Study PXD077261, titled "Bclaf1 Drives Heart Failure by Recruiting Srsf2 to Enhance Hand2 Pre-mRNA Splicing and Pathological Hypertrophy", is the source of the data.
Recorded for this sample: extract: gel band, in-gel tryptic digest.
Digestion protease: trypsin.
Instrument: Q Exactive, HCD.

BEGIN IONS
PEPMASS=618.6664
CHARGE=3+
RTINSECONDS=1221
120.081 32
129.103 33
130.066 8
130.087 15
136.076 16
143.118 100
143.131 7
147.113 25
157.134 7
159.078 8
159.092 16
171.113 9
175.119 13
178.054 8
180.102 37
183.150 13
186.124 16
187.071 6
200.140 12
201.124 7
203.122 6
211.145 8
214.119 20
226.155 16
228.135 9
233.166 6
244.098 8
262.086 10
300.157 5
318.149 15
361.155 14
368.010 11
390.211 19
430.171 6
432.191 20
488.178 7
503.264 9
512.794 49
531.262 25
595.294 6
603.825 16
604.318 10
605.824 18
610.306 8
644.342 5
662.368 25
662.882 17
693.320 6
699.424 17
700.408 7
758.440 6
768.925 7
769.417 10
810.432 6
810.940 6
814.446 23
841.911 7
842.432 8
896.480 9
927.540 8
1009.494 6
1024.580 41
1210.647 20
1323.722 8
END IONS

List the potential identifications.
[+57.0215]-IM[+15.9949]NVIGEPIDERGPIK (90%)

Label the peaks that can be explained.
y1-H2O 129.103 | y1-NH3 130.087 | a1 143.118 | y1 147.113 | int. GE-CO 159.078 | b1 171.113 | int. PI-CO 183.150 | int. NV-CO 186.124 | int. GE 187.071 | int. PI 211.145 | int. NV 214.119 | int. M[+15.9949]N 262.086 | int. IGE 300.157 | b2 318.149 | int. M[+15.9949]NV 361.155 | b3 432.191 | a4 503.264 | y9 2+ 512.794 | b4 531.262 | y11 2+ 605.824 | b5 644.342 | y12 2+ 662.368 | y6 699.424 | y14 2+ 768.925 | y7 814.446 | y15 2+ 842.432 | y9 1024.580 | y11 1210.647 | y12 1323.722

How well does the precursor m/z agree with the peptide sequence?
The computed m/z is 618.6645; the error is therefore +3.1 ppm.